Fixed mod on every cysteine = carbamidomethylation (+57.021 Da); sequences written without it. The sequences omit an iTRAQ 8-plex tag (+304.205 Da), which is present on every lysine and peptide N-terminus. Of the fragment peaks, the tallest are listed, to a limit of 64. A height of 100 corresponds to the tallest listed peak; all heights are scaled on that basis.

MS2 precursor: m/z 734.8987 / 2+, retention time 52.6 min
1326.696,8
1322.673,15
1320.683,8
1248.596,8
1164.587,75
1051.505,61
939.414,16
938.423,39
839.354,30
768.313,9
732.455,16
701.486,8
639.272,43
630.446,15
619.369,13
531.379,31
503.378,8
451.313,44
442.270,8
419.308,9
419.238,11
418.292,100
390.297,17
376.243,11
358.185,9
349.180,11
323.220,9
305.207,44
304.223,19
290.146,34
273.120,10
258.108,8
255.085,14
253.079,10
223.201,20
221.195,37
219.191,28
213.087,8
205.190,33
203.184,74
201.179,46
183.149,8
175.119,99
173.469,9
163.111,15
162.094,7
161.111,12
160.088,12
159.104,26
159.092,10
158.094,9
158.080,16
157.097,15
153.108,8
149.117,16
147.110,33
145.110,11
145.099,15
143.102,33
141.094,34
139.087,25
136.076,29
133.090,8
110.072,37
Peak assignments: 175.119 is y1 +R; 290.146 is y2 +D; 639.272 is y5 +GYE; 768.313 is y6 +E; 839.354 is y7 +A; 938.423 is y8 +V; 1051.505 is y9 +L; 418.292 is b1 +L; 531.379 is b2 +L; 630.446 is b3 +V; 701.486 is b4 +A; 158.094 is y1-NH3; 273.120 is y2-NH3; 390.297 is a1; 258.108 is AEG internal; 136.076 is imm(Y)
Leading candidate: LLVAEGYEDR
Conf.: firm
Alternatives: none
Elemental formula: C58[13C]7H105N16[15N]O21; Precursor mass error: -3.2 ppm; Share of listed intensity explained: 36%; Bonds covered: 7 of 9; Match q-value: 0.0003; Residues whose order the peaks leave open: G6-E8

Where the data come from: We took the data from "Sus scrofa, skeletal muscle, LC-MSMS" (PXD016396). This sample is of Sus scrofa domesticus origin. Digestion protease: trypsin. Spectra were recorded on Orbitrap Fusion using HCD fragmentation.